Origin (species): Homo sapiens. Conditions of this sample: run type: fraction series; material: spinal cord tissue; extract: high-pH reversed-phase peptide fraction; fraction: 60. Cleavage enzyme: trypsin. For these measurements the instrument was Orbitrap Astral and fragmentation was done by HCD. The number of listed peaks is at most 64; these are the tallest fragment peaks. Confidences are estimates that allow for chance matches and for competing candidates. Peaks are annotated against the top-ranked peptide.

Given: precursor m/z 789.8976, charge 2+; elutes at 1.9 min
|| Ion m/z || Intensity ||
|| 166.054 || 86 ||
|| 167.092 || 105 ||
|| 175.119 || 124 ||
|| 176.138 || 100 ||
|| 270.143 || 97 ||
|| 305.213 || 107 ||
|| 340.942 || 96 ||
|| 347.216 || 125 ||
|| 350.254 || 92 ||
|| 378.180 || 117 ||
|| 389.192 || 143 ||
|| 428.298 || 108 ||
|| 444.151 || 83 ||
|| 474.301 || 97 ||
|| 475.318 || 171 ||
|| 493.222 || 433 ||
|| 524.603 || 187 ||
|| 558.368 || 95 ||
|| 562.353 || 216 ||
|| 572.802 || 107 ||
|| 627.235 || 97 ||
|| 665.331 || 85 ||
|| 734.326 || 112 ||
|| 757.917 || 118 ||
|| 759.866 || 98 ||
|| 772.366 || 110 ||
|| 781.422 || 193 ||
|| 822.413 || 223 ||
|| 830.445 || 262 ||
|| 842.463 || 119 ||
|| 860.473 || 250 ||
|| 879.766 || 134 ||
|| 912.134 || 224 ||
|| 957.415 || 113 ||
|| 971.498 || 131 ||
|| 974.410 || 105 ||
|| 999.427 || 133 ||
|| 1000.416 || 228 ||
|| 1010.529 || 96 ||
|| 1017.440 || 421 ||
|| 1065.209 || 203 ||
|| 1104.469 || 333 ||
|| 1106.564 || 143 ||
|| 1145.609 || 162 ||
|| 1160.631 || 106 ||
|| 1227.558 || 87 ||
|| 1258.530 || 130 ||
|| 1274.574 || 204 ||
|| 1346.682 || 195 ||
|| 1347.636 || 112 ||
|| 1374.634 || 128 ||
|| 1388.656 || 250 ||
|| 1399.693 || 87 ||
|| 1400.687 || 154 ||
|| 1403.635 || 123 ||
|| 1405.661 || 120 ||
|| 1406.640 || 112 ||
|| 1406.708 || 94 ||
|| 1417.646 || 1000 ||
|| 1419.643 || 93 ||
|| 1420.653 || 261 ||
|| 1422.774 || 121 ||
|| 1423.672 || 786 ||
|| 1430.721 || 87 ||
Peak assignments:
| m/z | ion |
|---|---|
| 175.119 | y1 +R |
| 493.222 | y4 +GC(+57.02)T |
| 1017.440 | y9 |
| 1104.469 | y10 +S |
| 475.318 | b2 +(+304.21)-GL |
| 562.353 | b3 +S |
| 860.473 | b6 +PSN |
| 999.427 | y9-H2O |
| 1000.416 | y9-NH3 |
| 842.463 | b6-H2O |
| 444.151 | int(PEGC(+57.02)) |
| 305.213 | cleaved tag |
Rank 1: (+304.21)-GLSPSNPEGC(+57.02)TR (0.70)